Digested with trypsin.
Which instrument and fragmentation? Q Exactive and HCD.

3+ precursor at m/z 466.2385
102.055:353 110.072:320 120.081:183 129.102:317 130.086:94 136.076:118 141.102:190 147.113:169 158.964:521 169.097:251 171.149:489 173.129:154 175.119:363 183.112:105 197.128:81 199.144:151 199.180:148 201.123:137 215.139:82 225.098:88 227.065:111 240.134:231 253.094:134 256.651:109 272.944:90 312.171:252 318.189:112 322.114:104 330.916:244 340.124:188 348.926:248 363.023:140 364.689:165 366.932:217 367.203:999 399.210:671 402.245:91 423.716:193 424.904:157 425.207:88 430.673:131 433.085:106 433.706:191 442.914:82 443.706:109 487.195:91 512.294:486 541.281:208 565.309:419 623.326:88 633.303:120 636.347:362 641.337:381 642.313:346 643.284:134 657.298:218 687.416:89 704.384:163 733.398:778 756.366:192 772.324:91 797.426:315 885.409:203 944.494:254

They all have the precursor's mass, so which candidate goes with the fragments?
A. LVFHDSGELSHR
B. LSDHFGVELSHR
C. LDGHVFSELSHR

B, which is LSDHFGVELSHR. b and y ion matches: 8 for A, 13 for B and 9 for C.

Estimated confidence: 0.99
Fragment annotation: y1 at 175.119, y3 at 399.210, y4 at 512.294, y4++ at 256.651, y5 at 641.337, y7 at 797.426, y8 at 944.494, y9++ at 541.281, y11++ at 642.313, b2 at 201.123, b6 at 657.298, b7 at 756.366, b8 at 885.409, y5-H2O at 623.326, y11-H2O++ at 633.303, b2-H2O at 183.112, a2 at 173.129, internal SDH-H2O at 322.114, internal SDH at 340.124, internal SDHF at 487.195, immonium E at 102.055, immonium H at 110.072, immonium F at 120.081